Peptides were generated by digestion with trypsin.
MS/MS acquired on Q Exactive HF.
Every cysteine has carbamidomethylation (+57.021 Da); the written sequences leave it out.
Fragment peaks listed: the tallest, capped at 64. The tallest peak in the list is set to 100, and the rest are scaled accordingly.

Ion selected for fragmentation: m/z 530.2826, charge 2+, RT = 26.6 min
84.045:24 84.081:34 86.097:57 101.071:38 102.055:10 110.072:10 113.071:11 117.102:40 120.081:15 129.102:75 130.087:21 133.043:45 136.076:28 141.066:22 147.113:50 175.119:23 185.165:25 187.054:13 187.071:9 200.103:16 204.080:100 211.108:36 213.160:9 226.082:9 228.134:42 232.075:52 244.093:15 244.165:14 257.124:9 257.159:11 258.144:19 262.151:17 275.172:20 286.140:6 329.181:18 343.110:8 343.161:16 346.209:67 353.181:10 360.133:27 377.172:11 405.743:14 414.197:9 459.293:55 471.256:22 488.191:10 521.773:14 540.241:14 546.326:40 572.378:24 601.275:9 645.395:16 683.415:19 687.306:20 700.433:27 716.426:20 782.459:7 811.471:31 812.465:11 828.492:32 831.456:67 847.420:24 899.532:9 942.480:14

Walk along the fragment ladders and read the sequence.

The neutral mass of the precursor (m/z 530.2826, 2+) is 1058.551 Da.

Beginning at water plus a proton (19.018), read the y ions from the C-terminus:
y1 147.113: +128.095 = K
y2 275.172: +128.059 = Q
y3 346.209: +71.037 = A
y4 459.293: +113.084 = L/I
y5 572.378: +113.085 = L/I
y6 700.433: +128.055 = Q
y7 828.492: +128.059 = Q
y8 899.532: +71.040 = A
End of the y ladder to MH+: 160.03 = C(+57.02)

Series: b; read from: N-terminus; start: a proton (1.007):
b2 232.075: +231.068 = a gap that may be A + C(+57.02) (this step gives no order)
b3 360.133: +128.058 = Q
b4 488.191: +128.058 = Q
b5 601.275: +113.084 = L/I

So the match is CAQQLLAQK, and its mass works out to 1058.554 Da. The ladders do not distinguish L from I.

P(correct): 99%
Annotation: 84.045 imm Q-NH3 | 84.081 imm K-NH3 | 86.097 imm L/I | 101.071 imm Q | 129.102 y1-H2O | 130.087 y1-NH3 | 133.043 a1 | 147.113 y1 | 200.103 int(AQ) | 204.080 a2 | 232.075 b2 | 257.124 int(QQ) | 257.159 y2-H2O | 258.144 y2-NH3 | 275.172 y2 | 329.181 y3-NH3 | 343.110 b3-NH3 | 346.209 y3 | 360.133 b3 | 459.293 y4 | 488.191 b4 | 521.773 parent-NH3++ | 572.378 y5 | 601.275 b5 | 683.415 y6-NH3 | 700.433 y6 | 811.471 y7-NH3 | 828.492 y7 | 899.532 y8
Likely also present: VQDAVSIQAK, 2+, precursor 529.80. Ions: 228.134 b2 | 343.161 b3 | 414.197 b4 | 546.326 y5 | 645.395 y6 | 716.426 y7 | 831.456 y8